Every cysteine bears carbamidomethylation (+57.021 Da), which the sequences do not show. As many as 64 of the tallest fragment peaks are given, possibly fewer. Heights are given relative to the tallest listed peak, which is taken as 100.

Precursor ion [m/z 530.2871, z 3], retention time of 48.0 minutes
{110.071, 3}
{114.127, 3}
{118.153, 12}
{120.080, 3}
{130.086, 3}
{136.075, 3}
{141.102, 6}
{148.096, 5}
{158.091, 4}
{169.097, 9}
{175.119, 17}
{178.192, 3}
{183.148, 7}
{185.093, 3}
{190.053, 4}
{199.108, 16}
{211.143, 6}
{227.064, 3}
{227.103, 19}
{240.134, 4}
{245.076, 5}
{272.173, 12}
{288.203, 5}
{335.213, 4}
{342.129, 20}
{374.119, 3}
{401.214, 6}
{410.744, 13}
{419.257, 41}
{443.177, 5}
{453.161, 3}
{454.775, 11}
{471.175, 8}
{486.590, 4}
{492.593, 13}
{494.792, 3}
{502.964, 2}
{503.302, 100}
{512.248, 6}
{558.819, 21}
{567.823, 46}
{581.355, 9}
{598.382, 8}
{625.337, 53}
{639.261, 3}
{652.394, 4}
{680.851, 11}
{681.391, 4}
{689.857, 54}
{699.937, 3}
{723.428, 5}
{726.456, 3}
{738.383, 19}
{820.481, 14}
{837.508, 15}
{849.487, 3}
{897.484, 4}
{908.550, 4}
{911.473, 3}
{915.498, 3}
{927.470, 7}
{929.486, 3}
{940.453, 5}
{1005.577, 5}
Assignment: LPEDEPAPAAPLRGR, 99%
Chemical formula: C69H113N21O22 | Calculated mass: 1587.8369 Da | Matched intensity: 82% | Backbone bonds with an ion: 10 of 14
Fragment assignments: 175.119 -> y1, 598.382 -> y5, 335.213 -> y6++, 837.508 -> y8, 419.257 -> y8++, 908.550 -> y9, 454.775 -> y9++, 503.302 -> y10++, 567.823 -> y11++, 625.337 -> y12++, 689.857 -> y13++, 738.383 -> y14++, 492.593 -> y14+++, 211.143 -> b2, 158.091 -> y1-NH3, 581.355 -> y5-NH3, 652.394 -> y6-NH3, 723.428 -> y7-NH3, 820.481 -> y8-NH3, 410.744 -> y8-NH3++, 494.792 -> y10-NH3++, 558.819 -> y11-H2O++, 680.851 -> y13-H2O++, 183.148 -> a2, 141.102 -> internal PA-CO, 169.097 -> internal PA, 199.108 -> internal PE-CO, 227.064 -> internal ED-H2O, 227.103 -> internal PE, 240.134 -> internal APA, 245.076 -> internal ED, 342.129 -> internal PED, 374.119 -> internal EDE, 471.175 -> internal PEDE, 639.261 -> internal PEDEPA

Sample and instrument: Sample species: Mus musculus. RIPA lysates, acetone precipitation, reduction/alkylation, light/heavy formaldehyde dimethylation, 1:1 mixing, trypsin digestion, polyglycerol-aldehyde negative selection of N-terminal peptides (TAILS), SDB-RPS desalting, fractionation, LC-MS/MS on LTQ-Orbitrap. Sample details: strain: C57BL/6; material: primary cortical neurons (embryonic, 7 days in vitro); medium: neurobasal medium with B27; extract: N-terminal peptide enrichment (TAILS); fraction: fraction 1. Cleaved with trypsin. The measurements used LTQ Orbitrap as the mass spectrometer and HCD for fragmentation.